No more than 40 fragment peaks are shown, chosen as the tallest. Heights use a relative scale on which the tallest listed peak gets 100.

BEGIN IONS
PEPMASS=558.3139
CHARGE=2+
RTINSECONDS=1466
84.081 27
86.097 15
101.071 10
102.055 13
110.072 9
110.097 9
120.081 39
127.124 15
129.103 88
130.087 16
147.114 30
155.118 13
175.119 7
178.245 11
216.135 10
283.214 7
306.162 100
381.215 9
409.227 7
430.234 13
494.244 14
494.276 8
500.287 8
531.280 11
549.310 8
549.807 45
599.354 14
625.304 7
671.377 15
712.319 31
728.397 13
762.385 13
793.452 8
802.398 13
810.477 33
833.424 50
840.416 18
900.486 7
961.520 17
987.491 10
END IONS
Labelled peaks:
| m/z | ion |
|---|---|
| 175.119 | y1 +R |
| 306.162 | y2 +M |
| 762.385 | y6 |
| 833.424 | y7 +A |
| 961.520 | y8 +K |
| 155.118 | b1 +[Delta:H(2)C(2)]-K |
| 283.214 | b2 +K |
| 810.477 | b7 |
| 793.452 | b7-NH3 |
| 127.124 | a1 |
| 549.310 | precursor-H2O++ |
| 549.807 | precursor-NH3++ |
| 84.081 | imm. K-NH3 |
| 86.097 | imm. L/I |
| 102.055 | imm. E |
Likeliest peptide: [Delta:H(2)C(2)]-KKAELVDMR
Estimated probability: 0.80
Other possibilities: other [0.20]

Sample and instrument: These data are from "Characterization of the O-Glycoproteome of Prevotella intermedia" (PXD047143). Sample from Prevotella intermedia ATCC 25611 = DSM 20706. The sample: strain: ATCC 25611. Proteins were proteolysed with trypsin. Source instrument: Orbitrap Fusion Lumos.